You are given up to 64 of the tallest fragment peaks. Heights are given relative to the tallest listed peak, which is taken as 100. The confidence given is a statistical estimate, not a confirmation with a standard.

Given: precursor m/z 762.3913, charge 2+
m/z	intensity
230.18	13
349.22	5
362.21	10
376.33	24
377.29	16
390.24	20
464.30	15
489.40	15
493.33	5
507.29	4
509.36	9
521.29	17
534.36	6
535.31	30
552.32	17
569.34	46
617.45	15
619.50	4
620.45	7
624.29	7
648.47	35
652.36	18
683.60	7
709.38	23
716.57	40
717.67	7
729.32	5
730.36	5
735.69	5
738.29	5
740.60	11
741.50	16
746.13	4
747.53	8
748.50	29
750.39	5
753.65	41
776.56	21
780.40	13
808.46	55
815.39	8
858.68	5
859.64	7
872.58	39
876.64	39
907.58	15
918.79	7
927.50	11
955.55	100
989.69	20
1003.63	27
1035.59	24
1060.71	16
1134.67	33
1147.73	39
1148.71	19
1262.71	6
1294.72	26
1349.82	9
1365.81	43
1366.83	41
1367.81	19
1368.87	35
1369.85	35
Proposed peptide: [TMT6plex]-C[Carbamidomethyl]MMGVFPPISR [99%]
Precursor mass error: +1.3 ppm
Explained intensity: 42%
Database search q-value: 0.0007
Residues the ladder does not order: P7-I9
Peak assignments:
m/z 362.21: a1
m/z 390.24: b1
m/z 493.33: a2
m/z 521.29: b2
m/z 552.32: y5-NH3
m/z 569.34: y5
m/z 624.29: a3
m/z 652.36: b3
m/z 709.38: b4
m/z 716.57: y6
m/z 717.67: y6 13C
m/z 753.65: parent-H2O^2
m/z 808.46: b5
m/z 872.58: y8
m/z 927.50: a6
m/z 955.55: b6
m/z 1003.63: y9
m/z 1134.67: y10
m/z 1262.71: b9
m/z 1349.82: b10

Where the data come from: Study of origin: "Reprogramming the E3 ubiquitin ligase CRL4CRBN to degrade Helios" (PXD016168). Sample source (organism): Homo sapiens. Conditions of this sample: run type: fraction series; strain: Jurkat; material: cells; health: T-cell acute lymphoblastic leukemia cell line; time: 4 hours; tmt channels: vehicle (DMSO) x3, ALV1 1 µM, ALV2 1 µM; fraction: 14. Digestion protease: trypsin. How were the spectra acquired? On Orbitrap Fusion Lumos, using CID. The fragment scans are low resolution (about ±0.5 m/z).